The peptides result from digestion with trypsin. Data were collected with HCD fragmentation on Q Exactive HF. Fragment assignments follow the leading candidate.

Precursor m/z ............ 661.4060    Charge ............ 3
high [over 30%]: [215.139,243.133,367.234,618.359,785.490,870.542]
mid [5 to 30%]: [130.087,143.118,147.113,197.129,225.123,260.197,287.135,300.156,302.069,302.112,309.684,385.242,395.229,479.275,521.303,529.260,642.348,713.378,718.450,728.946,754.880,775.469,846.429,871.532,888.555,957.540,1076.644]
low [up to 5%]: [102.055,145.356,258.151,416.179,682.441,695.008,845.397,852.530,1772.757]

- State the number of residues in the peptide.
  A total of 18 residues.

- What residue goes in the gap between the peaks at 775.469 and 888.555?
  Gap of 113.086 observed, consistent with residue mass 113.084 for leucine or isoleucine (L/I).

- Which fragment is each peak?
  147.113: y1 +K; 260.197: y2 +L; 718.450: y6; 775.469: y7 +G; 888.555: y8 +I; 728.946: y13(2+); 785.490: y14(2+) +I; 870.542: y16(2+) +GI; 243.133: b2 +EL; 300.156: b3 +G; 130.087: y1-NH3; 871.532: y8-NH3; 225.123: b2-H2O; 395.229: b4-H2O; 1076.644: b10-H2O; 102.055: a1; 215.139: a2; 385.242: int(GIIT)

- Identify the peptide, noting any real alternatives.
  ELGIITRPTIIGPFTLLK [99%]

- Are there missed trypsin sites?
  No missed cleavages.

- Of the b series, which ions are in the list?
  b2 and b3.

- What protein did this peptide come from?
  5-methyltetrahydropteroyltriglutamate--homocysteine methyltransferase (metE, A0A3S6QP31, Liquorilactobacillus hordei), residues 149 to 166.